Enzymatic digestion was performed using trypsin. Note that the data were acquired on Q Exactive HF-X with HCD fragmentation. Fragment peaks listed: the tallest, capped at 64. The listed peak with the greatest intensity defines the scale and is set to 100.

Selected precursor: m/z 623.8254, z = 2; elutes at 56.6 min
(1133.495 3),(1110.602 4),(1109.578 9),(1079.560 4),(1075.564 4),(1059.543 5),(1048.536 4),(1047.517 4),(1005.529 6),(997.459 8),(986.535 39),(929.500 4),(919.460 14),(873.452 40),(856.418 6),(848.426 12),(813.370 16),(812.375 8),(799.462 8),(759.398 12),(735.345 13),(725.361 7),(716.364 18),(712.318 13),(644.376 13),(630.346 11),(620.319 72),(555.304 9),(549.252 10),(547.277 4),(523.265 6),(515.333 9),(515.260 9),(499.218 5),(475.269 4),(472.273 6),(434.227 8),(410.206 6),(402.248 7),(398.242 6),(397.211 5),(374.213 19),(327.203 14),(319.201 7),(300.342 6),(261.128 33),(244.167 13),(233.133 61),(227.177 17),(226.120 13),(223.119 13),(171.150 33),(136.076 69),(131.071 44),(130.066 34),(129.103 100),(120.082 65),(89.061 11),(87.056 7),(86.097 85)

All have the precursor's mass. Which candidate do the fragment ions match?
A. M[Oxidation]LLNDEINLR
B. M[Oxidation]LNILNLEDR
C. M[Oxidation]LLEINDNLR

A, namely M[Oxidation]LLNDEINLR.

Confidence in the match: confident
Annotated peaks: 86.097 = Imm-L/I, 87.056 = Imm-N, 233.133 = a2, 261.128 = b2, 374.213 = b3, 402.248 = y3, 515.333 = y4, 644.376 = y5, 759.398 = y6, 856.418 = y7-NH3, 873.452 = y7, 986.535 = y8